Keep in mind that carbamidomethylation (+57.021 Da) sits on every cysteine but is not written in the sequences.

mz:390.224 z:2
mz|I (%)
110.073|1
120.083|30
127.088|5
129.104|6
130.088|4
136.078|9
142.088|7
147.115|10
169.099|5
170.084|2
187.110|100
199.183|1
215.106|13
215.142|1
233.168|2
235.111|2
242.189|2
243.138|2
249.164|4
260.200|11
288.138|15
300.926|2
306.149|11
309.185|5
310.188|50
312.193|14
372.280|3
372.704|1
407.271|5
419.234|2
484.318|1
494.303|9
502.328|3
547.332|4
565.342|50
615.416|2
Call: DVASFLK [secure]
Monoisotopic mass: 778.4225 Da
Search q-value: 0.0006
Species: Carnobacterium maltaromaticum
Observed mass: 778.433 Da
Stretches of unproven order: D1-V2
What each peak is:
y1 147.115
y2 260.200
y3 407.271
y4 494.303
y5 565.342
b2 215.106
y1-H2O 129.104
y1-NH3 130.088
y2-H2O 242.189
y5-H2O 547.332
a2 187.110
SF internal 235.111
ASF-H2O internal 288.138
ASF internal 306.149
ASFL internal 419.234
immonium F 120.083

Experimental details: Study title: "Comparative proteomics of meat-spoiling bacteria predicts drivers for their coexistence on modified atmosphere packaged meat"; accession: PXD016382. Experimental condition: material: bacterial cells; medium: meat simulation medium; time: exponential growth phase. Protein digestion was performed with trypsin. Fragmentation by HCD; spectra measured on Q Exactive HF-X.